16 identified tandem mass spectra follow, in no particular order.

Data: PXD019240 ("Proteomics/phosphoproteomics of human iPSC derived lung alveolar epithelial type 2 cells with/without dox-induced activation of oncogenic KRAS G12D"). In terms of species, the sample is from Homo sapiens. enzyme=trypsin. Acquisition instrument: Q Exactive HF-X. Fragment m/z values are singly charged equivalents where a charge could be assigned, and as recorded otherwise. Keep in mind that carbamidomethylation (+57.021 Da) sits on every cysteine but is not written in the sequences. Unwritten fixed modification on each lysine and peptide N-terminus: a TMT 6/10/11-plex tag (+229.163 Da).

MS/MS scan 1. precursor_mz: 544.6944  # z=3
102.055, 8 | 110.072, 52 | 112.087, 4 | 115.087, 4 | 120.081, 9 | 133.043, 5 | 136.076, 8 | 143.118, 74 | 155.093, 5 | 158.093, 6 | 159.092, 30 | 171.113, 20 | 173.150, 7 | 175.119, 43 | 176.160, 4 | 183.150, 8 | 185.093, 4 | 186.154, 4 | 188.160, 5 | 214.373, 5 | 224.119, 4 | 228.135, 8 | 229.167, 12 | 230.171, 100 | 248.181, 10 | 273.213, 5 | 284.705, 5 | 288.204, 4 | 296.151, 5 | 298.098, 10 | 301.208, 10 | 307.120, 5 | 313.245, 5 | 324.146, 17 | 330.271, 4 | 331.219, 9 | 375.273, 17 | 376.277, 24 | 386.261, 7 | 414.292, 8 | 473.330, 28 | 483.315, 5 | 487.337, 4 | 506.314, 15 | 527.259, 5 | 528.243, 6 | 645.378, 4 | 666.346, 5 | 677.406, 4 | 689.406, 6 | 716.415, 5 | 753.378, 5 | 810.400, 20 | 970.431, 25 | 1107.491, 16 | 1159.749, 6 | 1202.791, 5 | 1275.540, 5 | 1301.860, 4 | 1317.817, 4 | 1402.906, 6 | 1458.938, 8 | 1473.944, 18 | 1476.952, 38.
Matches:
1. TVTASIKPK	90%
Ion assignments:
cleaved tag: 230.171
b1: 331.219
y1: 376.277
y2: 473.330
b5: 689.406
b7: 1159.749
y7: 1202.791
y8: 1301.860

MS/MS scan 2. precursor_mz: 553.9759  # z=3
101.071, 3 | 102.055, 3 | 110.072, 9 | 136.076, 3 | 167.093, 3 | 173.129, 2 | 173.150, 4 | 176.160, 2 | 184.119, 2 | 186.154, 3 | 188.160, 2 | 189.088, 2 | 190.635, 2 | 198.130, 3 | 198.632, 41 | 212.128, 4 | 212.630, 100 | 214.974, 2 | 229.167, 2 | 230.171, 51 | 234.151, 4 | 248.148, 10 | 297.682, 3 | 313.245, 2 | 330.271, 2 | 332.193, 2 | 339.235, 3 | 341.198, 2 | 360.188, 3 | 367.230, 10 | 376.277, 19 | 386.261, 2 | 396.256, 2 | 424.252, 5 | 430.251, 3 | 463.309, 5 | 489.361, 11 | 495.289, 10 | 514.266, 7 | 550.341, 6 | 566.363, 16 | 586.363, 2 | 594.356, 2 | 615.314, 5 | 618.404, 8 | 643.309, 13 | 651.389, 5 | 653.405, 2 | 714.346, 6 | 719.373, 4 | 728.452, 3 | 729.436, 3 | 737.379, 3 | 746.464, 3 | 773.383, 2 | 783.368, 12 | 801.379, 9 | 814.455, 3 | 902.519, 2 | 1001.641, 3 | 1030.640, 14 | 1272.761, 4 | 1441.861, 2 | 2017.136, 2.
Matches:
1. HM[Oxidation]EASLQELK	99%
Ion assignments:
Q immonium: 101.071
E immonium: 102.055
H immonium: 110.072
b1²⁺: 184.119
cleaved tag: 230.171
a1: 339.235
b1: 367.230
y1: 376.277
y2: 489.361
b2: 514.266
a3: 615.314
y3: 618.404
b3: 643.309
b4: 714.346
y4-H2O: 728.452
y4-NH3: 729.436
b5-CH4SO: 737.379
y4: 746.464
a5: 773.383
b5-H2O: 783.368
b5: 801.379

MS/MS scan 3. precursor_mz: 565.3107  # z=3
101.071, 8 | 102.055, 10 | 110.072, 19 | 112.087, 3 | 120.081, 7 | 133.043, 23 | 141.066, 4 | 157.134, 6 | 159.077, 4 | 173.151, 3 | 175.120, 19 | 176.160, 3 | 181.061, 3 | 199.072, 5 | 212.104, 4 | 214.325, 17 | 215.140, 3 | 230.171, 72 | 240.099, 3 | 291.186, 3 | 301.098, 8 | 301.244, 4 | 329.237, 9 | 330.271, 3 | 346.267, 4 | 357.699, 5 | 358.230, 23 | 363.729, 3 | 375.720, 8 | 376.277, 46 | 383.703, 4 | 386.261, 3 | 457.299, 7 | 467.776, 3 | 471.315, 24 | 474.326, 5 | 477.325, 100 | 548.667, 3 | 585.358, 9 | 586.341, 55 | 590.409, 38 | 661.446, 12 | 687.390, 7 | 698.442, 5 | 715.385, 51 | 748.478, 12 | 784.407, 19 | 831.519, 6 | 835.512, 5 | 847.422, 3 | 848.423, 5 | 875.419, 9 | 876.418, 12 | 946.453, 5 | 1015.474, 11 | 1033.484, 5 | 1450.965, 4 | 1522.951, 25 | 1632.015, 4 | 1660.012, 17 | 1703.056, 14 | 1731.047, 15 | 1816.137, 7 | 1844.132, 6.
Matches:
1. QLDECASAITK	99%
Ion assignments:
Q immonium: 101.071
E immonium: 102.055
C(cam) immonium: 133.043
internal AS-H2O: 141.066
internal AS: 159.077
internal IT: 215.140
cleaved tag: 230.171
b1: 358.230
y1: 376.277
b2: 471.315
y2: 477.325
b3: 586.341
y3: 590.409
y4: 661.446
a4: 687.390
b4: 715.385
y5: 748.478
a5: 847.422
b5: 875.419
b6: 946.453
b7-H2O: 1015.474
b7: 1033.484

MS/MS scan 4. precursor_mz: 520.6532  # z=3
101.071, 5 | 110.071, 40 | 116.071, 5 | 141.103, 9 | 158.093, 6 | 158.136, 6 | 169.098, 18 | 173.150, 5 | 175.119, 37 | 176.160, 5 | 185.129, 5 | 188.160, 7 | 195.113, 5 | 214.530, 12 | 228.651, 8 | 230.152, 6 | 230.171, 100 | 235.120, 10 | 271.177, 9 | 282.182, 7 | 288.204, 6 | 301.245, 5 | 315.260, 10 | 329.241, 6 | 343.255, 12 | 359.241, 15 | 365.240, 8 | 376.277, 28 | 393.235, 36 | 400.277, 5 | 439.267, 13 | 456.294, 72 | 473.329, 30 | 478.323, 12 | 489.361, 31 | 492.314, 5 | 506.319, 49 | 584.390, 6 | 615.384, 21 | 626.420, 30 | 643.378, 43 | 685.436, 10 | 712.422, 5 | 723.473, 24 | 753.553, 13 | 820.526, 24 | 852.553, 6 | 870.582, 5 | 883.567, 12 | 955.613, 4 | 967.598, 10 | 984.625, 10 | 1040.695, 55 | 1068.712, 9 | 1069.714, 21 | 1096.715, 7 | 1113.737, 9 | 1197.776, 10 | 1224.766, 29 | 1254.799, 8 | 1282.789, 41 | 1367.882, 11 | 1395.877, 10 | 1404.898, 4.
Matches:
1. YLHPPPHLK	99%
Ion assignments:
H immonium: 110.071
cleaved tag: 230.171
a1: 365.240
y1: 376.277
b1: 393.235
a2: 478.323
y2: 489.361
b2: 506.319
a3: 615.384
y3: 626.420
b3: 643.378
y4: 723.473
y5: 820.526

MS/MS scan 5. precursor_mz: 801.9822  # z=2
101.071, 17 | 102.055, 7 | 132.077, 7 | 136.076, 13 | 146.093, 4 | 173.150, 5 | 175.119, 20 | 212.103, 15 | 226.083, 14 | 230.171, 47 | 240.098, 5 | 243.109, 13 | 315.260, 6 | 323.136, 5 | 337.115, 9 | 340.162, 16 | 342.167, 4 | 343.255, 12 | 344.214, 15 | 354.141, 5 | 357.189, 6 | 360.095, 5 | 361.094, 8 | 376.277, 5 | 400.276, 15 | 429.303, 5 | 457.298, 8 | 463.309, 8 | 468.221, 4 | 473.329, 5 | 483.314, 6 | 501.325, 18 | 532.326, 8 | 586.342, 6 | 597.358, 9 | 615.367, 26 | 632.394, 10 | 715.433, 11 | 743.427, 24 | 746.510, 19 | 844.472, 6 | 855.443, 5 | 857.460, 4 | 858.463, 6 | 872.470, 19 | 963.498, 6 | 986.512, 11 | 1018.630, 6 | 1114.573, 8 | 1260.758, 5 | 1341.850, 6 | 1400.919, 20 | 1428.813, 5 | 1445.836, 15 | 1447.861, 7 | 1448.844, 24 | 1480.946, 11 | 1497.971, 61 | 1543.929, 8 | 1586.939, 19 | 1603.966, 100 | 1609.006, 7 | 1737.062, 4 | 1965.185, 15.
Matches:
1. NIEGVDKLTR	90%
Ion assignments:
E immonium: 102.055
y1: 175.119
cleaved tag: 230.171
b1: 344.214
a2: 429.303
b2: 457.298
b3: 586.342
y4: 746.510
b6: 857.460

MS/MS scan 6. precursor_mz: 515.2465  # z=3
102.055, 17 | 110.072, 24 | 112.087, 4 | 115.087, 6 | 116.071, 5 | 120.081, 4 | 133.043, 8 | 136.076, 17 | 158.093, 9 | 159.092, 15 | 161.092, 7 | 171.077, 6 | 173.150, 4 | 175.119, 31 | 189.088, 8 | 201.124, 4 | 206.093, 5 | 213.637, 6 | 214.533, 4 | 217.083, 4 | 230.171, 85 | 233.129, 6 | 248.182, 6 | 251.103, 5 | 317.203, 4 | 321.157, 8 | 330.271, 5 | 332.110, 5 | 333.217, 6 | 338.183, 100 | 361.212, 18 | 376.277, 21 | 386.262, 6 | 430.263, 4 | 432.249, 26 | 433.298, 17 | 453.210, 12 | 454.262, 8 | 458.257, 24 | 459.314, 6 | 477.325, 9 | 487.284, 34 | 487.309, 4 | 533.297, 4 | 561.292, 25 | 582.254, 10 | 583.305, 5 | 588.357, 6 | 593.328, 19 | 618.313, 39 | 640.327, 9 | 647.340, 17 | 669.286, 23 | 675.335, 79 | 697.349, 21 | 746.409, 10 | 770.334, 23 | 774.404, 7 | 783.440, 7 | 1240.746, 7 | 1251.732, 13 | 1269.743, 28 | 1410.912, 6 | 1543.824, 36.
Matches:
1. MAEGGVTSEDYR	99%
Ion assignments:
E immonium: 102.055
R-NH3 immonium: 112.087
Y immonium: 136.076
y1-NH3: 158.093
internal TS-CO: 161.092
internal TS-H2O: 171.077
y1: 175.119
internal TS: 189.088
internal VT: 201.124
internal SE: 217.083
cleaved tag: 230.171
y2-NH3: 321.157
internal SED: 332.110
a1: 333.217
y2: 338.183
b1: 361.212
b2: 432.249
y3: 453.210
a3: 533.297
b3: 561.292
y4: 582.254
b4: 618.313
a5: 647.340
y5: 669.286
b5: 675.335
a6: 746.409
y6: 770.334
b6: 774.404

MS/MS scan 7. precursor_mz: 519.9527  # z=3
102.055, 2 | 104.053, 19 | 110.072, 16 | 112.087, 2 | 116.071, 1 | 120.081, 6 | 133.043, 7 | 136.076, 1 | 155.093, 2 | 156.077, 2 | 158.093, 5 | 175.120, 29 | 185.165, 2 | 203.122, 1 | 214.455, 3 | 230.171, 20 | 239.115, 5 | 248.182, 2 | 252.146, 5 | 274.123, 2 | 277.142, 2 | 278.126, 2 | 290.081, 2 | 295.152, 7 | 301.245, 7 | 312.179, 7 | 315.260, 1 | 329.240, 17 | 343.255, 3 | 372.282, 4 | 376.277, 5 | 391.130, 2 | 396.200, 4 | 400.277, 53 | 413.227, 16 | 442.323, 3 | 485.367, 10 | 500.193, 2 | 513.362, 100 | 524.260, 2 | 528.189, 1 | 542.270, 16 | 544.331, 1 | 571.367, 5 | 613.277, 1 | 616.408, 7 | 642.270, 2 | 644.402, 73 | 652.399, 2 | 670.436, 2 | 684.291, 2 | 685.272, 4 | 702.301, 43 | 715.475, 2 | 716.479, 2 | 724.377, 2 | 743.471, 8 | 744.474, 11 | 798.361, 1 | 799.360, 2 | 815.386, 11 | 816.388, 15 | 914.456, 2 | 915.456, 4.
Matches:
1. VALMVLCETHR	99%
Ion assignments:
E immonium: 102.055
M immonium: 104.053
H immonium: 110.072
R-NH3 immonium: 112.087
C(cam) immonium: 133.043
y1-NH3: 158.093
y1: 175.120
cleaved tag: 230.171
internal TH: 239.115
internal LC: 274.123
internal CE: 290.081
y2-NH3: 295.152
a1: 301.245
y2: 312.179
b1: 329.240
a2: 372.282
internal CET: 391.130
y3-NH3: 396.200
b2: 400.277
y3: 413.227
a3: 485.367
b3: 513.362
y4-H2O: 524.260
internal CETH: 528.189
y4: 542.270
a4: 616.408
b4: 644.402
y5-H2O: 684.291
y5-NH3: 685.272
y5: 702.301
a5: 715.475
b5: 743.471
y6-NH3: 798.361
y6: 815.386
y7: 914.456

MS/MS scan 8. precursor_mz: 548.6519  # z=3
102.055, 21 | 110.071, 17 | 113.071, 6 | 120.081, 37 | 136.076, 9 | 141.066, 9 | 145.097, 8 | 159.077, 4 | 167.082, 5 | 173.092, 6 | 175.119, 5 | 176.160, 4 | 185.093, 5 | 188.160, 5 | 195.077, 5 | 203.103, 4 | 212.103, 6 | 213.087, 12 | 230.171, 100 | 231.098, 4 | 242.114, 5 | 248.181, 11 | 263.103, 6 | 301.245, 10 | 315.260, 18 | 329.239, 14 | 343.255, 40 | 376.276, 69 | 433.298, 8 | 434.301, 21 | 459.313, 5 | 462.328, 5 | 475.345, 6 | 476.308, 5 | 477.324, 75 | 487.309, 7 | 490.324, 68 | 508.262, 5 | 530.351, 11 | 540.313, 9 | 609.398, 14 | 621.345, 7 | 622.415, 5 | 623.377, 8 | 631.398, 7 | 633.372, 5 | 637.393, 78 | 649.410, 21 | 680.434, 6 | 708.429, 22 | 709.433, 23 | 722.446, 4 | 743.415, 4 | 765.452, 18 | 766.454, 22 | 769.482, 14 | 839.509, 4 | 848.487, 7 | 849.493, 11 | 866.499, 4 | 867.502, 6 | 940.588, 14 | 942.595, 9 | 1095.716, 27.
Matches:
1. IFFAGTETATK	99%
Ion assignments:
E immonium: 102.055
F immonium: 120.081
internal GT-H2O: 141.066
internal TA-CO: 145.097
internal GT: 159.077
internal TA: 173.092
internal TE-CO: 203.103
internal TE-H2O: 213.087
cleaved tag: 230.171
internal TE: 231.098
a1: 315.260
b1: 343.255
y1: 376.276
y2-H2O: 459.313
a2: 462.328
y2: 477.324
b2: 490.324
y3-H2O: 530.351
a3: 609.398
y4-H2O: 631.398
b3: 637.393
y4: 649.410
a4: 680.434
b4: 708.429
b5: 765.452
b6-H2O: 848.487
b6: 866.499

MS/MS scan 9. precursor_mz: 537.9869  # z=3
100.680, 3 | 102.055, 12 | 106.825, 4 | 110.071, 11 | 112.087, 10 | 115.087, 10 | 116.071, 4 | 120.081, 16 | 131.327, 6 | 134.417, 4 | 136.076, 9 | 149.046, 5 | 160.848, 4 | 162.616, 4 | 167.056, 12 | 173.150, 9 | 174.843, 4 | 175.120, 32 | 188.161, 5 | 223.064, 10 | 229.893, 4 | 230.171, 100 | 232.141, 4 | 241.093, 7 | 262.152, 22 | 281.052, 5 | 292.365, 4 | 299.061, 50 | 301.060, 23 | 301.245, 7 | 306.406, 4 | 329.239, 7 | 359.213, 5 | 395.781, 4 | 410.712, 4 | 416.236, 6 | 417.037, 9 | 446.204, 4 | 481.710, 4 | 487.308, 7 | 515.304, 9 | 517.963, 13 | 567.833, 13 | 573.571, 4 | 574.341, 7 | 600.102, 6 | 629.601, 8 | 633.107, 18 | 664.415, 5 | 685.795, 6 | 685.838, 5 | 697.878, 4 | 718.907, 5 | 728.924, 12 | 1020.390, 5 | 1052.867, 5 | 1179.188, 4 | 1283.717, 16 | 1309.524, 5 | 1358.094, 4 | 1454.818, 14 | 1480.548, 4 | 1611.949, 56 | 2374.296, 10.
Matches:
1. VTGSLETKYR	90%
Ion assignments:
E immonium: 102.055
R-NH3 immonium: 112.087
Y immonium: 136.076
y1: 175.120
cleaved tag: 230.171
a1: 301.245
b1: 329.239
b3: 487.308
b4: 574.341
y9: 1283.717
prec: 1611.949

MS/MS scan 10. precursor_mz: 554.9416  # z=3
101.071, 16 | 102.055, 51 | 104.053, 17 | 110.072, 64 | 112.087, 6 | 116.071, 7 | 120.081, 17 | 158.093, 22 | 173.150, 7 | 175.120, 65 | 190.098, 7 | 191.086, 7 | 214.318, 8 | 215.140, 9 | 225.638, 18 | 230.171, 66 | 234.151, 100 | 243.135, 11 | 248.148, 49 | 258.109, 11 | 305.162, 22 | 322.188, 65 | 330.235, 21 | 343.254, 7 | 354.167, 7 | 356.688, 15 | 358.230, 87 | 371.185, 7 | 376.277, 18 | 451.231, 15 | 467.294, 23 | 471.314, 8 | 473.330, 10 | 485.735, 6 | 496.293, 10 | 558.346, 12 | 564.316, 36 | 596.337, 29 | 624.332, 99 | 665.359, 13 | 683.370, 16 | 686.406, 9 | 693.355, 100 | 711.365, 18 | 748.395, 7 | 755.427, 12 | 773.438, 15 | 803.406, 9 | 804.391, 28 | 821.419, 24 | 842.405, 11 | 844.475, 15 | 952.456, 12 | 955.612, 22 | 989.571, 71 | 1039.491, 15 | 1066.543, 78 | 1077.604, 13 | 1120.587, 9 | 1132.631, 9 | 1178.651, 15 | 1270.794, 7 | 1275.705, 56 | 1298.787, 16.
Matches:
1. QHESMQELEFR	99%
Ion assignments:
Q immonium: 101.071
E immonium: 102.055
M immonium: 104.053
H immonium: 110.072
R-NH3 immonium: 112.087
F immonium: 120.081
y1-NH3: 158.093
y1: 175.120
internal EL-CO: 215.140
cleaved tag: 230.171
internal EL: 243.135
b2²⁺: 248.148
internal QE: 258.109
y2-NH3: 305.162
y2: 322.188
a1: 330.235
b1: 358.230
y3: 451.231
a2: 467.294
b6²⁺: 485.735
y4: 564.316
a3: 596.337
b3: 624.332
a4: 683.370
y5: 693.355
b4: 711.365
y6-H2O: 803.406
y6-NH3: 804.391
y6: 821.419
b5: 842.405
y7: 952.456
y8: 1039.491

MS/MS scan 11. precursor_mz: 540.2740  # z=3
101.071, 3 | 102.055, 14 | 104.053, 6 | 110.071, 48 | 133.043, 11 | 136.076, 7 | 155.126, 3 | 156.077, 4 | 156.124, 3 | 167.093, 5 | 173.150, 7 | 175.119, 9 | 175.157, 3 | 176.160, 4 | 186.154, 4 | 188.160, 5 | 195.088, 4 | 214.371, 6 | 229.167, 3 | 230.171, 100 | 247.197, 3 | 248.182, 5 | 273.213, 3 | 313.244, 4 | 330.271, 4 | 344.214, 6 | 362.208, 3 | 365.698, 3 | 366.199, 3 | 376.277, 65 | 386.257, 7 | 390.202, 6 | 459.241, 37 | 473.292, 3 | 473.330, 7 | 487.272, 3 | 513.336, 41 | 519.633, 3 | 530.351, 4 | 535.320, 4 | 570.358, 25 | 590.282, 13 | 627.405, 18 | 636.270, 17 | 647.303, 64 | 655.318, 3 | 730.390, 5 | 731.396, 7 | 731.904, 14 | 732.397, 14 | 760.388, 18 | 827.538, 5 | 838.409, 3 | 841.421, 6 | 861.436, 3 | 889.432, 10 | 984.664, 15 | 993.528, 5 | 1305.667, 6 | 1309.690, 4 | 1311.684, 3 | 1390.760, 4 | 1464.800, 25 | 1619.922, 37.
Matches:
1. NDMGLECGHK	99%
Ion assignments:
E immonium: 102.055
M immonium: 104.053
H immonium: 110.071
C(cam) immonium: 133.043
internal GH-CO: 167.093
internal GH: 195.088
cleaved tag: 230.171
b1: 344.214
y4²⁺: 365.698
y1: 376.277
b2: 459.241
y2: 513.336
y3: 570.358
b3: 590.282
b4: 647.303
y4: 730.390
a5: 732.397
b5: 760.388
y5-H2O: 841.421
a6: 861.436
b6: 889.432

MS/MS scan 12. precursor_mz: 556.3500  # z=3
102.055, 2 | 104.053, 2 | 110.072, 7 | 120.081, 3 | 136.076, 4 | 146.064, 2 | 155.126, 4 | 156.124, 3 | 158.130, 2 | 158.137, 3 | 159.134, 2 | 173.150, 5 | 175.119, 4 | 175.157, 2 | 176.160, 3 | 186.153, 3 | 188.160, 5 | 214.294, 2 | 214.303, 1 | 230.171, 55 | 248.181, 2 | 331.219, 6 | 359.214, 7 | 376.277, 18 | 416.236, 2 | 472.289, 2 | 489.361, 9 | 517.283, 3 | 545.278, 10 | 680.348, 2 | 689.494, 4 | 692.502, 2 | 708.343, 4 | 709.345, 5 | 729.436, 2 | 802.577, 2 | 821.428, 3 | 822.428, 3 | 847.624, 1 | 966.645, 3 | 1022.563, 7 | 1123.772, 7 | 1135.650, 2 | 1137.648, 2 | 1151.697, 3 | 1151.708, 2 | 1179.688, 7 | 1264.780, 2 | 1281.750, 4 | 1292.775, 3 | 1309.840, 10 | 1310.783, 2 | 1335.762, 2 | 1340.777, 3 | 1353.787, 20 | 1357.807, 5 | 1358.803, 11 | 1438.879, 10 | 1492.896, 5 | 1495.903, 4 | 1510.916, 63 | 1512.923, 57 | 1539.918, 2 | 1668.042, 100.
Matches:
1. EGEYIKLK	90%
Ion assignments:
E immonium: 102.055
Y immonium: 136.076
cleaved tag: 230.171
a1: 331.219
b1: 359.214
y1: 376.277
b2: 416.236
y2: 489.361
a3: 517.283
b3: 545.278
a4: 680.348
b4: 708.343
b5: 821.428
b5 isotope: 822.428

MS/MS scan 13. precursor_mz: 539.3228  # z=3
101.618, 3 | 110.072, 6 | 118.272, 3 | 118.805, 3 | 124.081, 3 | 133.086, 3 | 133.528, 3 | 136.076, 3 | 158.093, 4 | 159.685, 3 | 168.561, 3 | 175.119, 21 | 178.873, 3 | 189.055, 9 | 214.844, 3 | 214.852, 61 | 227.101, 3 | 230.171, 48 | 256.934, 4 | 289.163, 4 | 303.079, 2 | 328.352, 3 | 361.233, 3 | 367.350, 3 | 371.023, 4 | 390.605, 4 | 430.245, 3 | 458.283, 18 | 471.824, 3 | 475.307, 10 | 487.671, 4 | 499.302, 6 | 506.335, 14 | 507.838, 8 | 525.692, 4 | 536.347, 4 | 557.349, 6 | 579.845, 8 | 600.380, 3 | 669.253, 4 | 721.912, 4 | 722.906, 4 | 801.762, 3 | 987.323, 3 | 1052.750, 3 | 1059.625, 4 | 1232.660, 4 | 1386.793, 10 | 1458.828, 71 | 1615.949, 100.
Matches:
1. LDVPKQSSQR	90%
Ion assignments:
y1-NH3: 158.093
y1: 175.119
cleaved tag: 230.171
b2: 458.283
b5²⁺: 506.335
b3: 557.349
y8²⁺: 579.845
prec: 1615.949

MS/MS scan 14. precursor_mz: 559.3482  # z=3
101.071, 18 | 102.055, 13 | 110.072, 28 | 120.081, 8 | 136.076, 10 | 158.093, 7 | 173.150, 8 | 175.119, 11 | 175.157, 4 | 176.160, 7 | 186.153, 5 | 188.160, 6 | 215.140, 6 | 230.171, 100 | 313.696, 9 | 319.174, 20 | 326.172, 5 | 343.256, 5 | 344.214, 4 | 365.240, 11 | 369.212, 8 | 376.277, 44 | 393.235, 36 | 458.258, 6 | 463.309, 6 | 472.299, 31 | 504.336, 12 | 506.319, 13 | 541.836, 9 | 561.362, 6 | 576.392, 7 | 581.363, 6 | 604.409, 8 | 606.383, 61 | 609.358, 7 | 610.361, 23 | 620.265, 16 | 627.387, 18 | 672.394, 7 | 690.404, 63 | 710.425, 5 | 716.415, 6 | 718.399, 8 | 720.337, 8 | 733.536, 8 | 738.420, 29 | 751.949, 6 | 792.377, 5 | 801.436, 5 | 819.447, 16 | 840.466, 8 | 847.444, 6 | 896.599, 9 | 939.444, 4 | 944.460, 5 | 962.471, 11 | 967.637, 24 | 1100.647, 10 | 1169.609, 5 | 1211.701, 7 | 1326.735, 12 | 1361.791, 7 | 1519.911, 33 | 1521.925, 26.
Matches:
1. NNIGKDLSK	90%
Ion assignments:
cleaved tag: 230.171
b1: 344.214
y1: 376.277
b2: 458.258
y2: 463.309
y3: 576.392
b6: 1100.647

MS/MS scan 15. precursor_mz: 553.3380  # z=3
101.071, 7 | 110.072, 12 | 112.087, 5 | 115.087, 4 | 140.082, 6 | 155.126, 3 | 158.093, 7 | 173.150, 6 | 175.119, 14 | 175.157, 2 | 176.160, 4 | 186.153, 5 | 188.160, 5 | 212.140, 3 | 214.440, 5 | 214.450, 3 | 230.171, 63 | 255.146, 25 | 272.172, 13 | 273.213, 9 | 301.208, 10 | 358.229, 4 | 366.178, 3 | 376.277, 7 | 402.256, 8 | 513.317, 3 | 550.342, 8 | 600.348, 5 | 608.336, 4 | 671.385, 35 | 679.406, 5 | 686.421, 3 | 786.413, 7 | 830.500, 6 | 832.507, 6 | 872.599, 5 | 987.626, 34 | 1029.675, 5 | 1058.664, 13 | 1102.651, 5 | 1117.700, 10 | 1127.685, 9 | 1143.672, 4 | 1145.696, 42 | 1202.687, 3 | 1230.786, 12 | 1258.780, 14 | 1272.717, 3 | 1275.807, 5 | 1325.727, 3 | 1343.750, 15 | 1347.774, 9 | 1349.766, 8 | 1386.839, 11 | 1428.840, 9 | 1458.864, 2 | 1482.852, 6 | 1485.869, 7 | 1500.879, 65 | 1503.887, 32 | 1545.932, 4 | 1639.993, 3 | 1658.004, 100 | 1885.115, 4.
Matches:
1. ATIKDASLQPR	99%
Ion assignments:
Q immonium: 101.071
R-NH3 immonium: 112.087
y1-NH3: 158.093
y1: 175.119
cleaved tag: 230.171
y2-NH3: 255.146
y2: 272.172
a1: 273.213
b1: 301.208
b2: 402.256
y4: 513.317
y5: 600.348
y6: 671.385
y10²⁺: 679.406
y7: 786.413
b4: 872.599
b5: 987.626
b6: 1058.664
a7: 1117.700
b7-H2O: 1127.685
y8: 1143.672
b7: 1145.696
a8: 1230.786
b8: 1258.780
b9: 1386.839
prec: 1658.004

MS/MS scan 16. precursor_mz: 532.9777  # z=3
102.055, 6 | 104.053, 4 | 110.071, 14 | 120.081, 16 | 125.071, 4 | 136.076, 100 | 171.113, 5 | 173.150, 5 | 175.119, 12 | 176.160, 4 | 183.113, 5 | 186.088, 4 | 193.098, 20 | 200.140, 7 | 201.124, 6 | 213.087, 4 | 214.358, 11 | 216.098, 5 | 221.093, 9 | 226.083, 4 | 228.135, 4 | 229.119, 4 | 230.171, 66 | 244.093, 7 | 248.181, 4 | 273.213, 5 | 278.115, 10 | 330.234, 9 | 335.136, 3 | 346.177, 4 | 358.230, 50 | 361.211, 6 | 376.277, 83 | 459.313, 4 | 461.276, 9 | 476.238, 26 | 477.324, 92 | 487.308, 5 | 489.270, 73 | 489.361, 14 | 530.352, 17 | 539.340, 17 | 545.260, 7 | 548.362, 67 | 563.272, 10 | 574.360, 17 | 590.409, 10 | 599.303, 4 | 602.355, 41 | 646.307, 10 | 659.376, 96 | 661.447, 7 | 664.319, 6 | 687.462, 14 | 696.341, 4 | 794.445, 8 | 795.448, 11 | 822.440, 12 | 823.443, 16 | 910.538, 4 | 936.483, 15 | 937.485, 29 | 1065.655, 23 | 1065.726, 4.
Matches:
1. QMIGYNLATK	99%
Ion assignments:
M immonium: 104.053
Y immonium: 136.076
internal IG: 171.113
internal GY-CO: 193.098
internal NL-CO: 200.140
internal GY: 221.093
internal NL: 228.135
cleaved tag: 230.171
internal YN: 278.115
a1: 330.234
internal GYN: 335.136
b1: 358.230
y1: 376.277
y2-H2O: 459.313
a2: 461.276
y2: 477.324
b2: 489.270
y3-H2O: 530.352
y3: 548.362
a3: 574.360
b3: 602.355
b4: 659.376
y4: 661.447
a5: 794.445
b5: 822.440
b6: 936.483